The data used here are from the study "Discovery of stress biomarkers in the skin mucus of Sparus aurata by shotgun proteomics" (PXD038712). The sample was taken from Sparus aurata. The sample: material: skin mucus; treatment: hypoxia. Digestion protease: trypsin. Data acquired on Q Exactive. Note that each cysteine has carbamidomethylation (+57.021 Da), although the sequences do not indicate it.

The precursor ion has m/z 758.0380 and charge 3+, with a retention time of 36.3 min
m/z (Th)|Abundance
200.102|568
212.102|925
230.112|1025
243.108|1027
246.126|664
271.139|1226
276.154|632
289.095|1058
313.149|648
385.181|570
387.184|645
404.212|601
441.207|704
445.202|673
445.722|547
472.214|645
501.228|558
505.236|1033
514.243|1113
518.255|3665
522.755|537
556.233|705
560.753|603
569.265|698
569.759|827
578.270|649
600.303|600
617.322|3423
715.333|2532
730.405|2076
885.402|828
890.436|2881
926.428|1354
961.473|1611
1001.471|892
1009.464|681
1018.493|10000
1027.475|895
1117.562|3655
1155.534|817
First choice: AAQNSKDPNTQVGACIVNQEK (confidence 0.99)
Mods: only the fixed ones | Error: +0.4 ppm | Matched intensity: 92% | Bond coverage: 16 of 20 | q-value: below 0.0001 | Protein's organism: Sparus aurata | Measured neutral mass: 2271.092 Da
Identified fragments:
200.102  internal AQ
212.102  internal PN
230.112  internal TQ
243.108  internal QN
271.139  b3
276.154  y2
289.095  internal GAC
313.149  internal PNT
385.181  b4
387.184  y3-NH3
404.212  y3
441.207  internal PNTQ
445.202  internal NSKD
445.722  y7++
472.214  b5
501.228  y4-NH3
505.236  b10-H2O++
514.243  b10++
518.255  y4
569.265  b11-H2O++
569.759  b11-NH3++
578.270  b11++
600.303  b6
617.322  y5
715.333  b7
730.405  y6
890.436  y7
926.428  b9
961.473  y8
1009.464  b10-H2O
1018.493  y9
1027.475  b10
1117.562  y10
1155.534  b11